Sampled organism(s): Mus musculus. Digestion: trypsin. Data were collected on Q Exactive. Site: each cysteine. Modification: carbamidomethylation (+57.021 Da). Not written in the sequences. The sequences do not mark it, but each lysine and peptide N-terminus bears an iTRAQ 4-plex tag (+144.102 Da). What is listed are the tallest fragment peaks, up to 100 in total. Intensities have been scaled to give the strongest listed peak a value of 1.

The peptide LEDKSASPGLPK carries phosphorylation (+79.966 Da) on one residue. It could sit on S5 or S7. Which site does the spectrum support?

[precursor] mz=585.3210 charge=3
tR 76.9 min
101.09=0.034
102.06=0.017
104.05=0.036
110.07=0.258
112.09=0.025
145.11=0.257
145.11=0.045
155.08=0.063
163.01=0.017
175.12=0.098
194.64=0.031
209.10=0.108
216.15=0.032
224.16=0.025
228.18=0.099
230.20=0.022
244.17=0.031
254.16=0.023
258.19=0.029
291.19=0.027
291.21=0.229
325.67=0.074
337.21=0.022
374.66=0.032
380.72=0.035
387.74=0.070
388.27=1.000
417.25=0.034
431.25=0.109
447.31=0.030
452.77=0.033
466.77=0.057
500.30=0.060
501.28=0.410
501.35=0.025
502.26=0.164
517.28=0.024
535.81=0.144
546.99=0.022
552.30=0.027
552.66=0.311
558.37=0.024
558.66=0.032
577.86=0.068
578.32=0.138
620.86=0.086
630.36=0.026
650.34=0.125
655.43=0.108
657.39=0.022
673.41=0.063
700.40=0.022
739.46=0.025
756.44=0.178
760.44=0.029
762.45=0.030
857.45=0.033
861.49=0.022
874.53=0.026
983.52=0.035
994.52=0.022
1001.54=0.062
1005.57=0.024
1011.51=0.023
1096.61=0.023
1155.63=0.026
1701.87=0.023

The peptide is LEDKSAS(+79.97)PGLPK; the site is S7. It is S7, and not S5, that fits b5^2 at 431.25, b6^2 at 466.77 and b5 at 861.49.

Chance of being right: 0.99
Fragment annotation: E immonium (102.06), intact tag (145.11), int PG (155.08), y2^2 (194.64), a1 (230.20), b1 (258.19), y1 (291.21), b4^2 (387.74), y2 (388.27), b5^2 (431.25), b6^2 (466.77), b7-H3PO4^2 (501.28), y3 (501.35), b3 (502.26), int EDK (517.28), parent-H3PO4^3 (552.66), y4 (558.37), y9-H3PO4^2 (577.86), b9-H3PO4^2 (578.32), y5 (655.43), b4-H2O (756.44), b5 (861.49), b7-H3PO4 (1001.54), b9-H3PO4 (1155.63)